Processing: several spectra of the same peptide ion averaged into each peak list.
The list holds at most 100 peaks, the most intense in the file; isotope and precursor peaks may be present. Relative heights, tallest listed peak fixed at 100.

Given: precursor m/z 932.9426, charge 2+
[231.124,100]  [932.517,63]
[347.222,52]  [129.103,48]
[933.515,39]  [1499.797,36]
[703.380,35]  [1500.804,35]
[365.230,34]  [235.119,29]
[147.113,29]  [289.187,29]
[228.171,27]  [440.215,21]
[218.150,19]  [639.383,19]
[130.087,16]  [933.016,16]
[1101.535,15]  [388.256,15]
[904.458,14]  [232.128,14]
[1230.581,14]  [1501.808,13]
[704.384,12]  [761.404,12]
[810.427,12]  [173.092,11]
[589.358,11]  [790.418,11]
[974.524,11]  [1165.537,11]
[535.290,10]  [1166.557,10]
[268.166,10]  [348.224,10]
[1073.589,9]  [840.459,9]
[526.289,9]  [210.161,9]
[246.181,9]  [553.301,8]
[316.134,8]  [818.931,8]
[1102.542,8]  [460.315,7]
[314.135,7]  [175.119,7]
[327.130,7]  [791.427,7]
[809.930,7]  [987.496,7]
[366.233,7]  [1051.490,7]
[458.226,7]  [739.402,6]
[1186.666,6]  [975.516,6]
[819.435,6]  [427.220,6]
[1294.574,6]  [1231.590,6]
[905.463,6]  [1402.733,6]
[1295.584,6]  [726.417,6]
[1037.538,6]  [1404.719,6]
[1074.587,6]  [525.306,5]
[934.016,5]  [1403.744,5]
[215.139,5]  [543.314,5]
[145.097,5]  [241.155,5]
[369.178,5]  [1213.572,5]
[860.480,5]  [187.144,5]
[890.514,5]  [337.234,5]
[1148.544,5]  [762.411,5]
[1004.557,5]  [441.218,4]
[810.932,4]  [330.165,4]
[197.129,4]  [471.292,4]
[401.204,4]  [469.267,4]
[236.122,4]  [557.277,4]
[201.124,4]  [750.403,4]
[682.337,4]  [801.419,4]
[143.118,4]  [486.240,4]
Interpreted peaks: y1 147.113 | y2 218.150 | y3 289.187 | y4 388.256 | y5 535.290 | y7 703.380 | y8 790.418 | y9 904.458 | y10 1051.490 | y11 1165.537 | y12 1294.574 | b2 173.092 | b4 401.204 | b5 458.226 | y1-H2O 129.103 | y1-NH3 130.087 | y2-NH3 201.124 | y5-CH4SO 471.292 | y7-CH4SO 639.383 | y8-CH4SO 726.417 | y9-CH4SO 840.459 | y10-CH4SO 987.496 | y11-CH4SO 1101.535 | y12-CH4SO 1230.581 | b3-H2O 268.166 | b5-H2O 440.215 | b6-H2O 553.301 | b7-H2O 682.337 | a2 145.097 | internal PAM(ox) 316.134 | internal TID 330.165 | internal PAM(ox)VA 486.240 | internal PAM(ox)VAA 557.277 | b5-H2O 13C 441.218 | y7 13C 704.384 | y8 13C 791.427 | y9 13C 905.463 | y11-CH4SO 13C 1102.542 | y11 13C 1166.557 | y12-CH4SO 13C 1231.590 | y12 13C 1295.584
Candidate peptides:
* ATIDGLENM(ox)NSPAM(ox)VAAK (0.99)
Modified residues: oxidation on M9 and oxidation on M14; Theoretical neutral mass: 1863.8706 Da; Order not fixed by the main ion series: A1-T2, I3-D4, P12-A13

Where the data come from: The sample comes from Escherichia coli. Fragment ions were generated by HCD.